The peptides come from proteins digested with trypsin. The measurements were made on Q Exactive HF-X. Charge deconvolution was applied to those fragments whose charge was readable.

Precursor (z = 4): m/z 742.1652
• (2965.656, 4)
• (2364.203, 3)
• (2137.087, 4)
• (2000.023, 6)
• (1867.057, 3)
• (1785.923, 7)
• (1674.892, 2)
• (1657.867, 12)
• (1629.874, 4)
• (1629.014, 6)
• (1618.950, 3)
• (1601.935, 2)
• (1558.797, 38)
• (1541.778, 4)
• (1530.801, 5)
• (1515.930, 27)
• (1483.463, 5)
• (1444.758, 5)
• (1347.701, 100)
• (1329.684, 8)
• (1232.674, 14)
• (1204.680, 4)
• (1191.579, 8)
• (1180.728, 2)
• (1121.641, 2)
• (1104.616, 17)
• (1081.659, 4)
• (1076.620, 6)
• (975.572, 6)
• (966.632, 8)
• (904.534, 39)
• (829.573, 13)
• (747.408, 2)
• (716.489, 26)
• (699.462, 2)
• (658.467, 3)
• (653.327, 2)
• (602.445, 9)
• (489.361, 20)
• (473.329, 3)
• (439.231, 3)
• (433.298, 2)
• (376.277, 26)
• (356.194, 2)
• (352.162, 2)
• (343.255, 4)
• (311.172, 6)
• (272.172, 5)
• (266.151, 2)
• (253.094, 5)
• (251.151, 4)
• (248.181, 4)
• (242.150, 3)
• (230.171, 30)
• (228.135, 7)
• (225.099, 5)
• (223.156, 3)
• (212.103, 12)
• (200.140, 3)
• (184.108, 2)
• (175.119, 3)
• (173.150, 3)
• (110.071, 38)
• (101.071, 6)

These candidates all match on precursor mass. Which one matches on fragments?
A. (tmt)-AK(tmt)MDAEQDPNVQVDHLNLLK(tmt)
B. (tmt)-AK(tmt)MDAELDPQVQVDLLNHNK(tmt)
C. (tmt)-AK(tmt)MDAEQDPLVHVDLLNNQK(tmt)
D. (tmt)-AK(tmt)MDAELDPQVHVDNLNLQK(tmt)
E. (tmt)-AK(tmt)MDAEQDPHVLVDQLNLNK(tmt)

A, i.e. (tmt)-AK(tmt)MDAEQDPNVQVDHLNLLK(tmt). Matching b and y ions: 22 for A, 5 for B, 9 for C, 5 for D and 9 for E.

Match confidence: 0.99
Interpreted peaks: 101.071 -> imm Q; 110.071 -> imm H; 184.108 -> PN-CO internal; 200.140 -> VQ-CO internal; 212.103 -> PN internal; 223.156 -> HL-CO internal; 225.099 -> DH-CO internal; 228.135 -> VQ internal; 230.171 -> whole tag; 251.151 -> HL internal; 253.094 -> DH internal; 311.172 -> PNV internal; 352.162 -> VDH internal; 376.277 -> y1; 439.231 -> PNVQ internal; 489.361 -> y2; 602.445 -> y3; 653.327 -> PNVQVD internal; 658.467 -> b2; 699.462 -> y4-NH3; 716.489 -> y4; 829.573 -> y5; 904.534 -> b4; 966.632 -> y6; 975.572 -> b5; 1076.620 -> a6; 1081.659 -> y7; 1104.616 -> b6; 1180.728 -> y8; 1204.680 -> a7; 1232.674 -> b7; 1329.684 -> b8-H2O; 1347.701 -> b8; 1444.758 -> b9; 1530.801 -> a10; 1541.778 -> b10-NH3; 1558.797 -> b10; 1601.935 -> y12-NH3; 1618.950 -> y12; 1629.874 -> a11; 1657.867 -> b11; 1785.923 -> b12; 2000.023 -> b14; 2137.087 -> b15; 2364.203 -> b17; 2965.656 -> precursor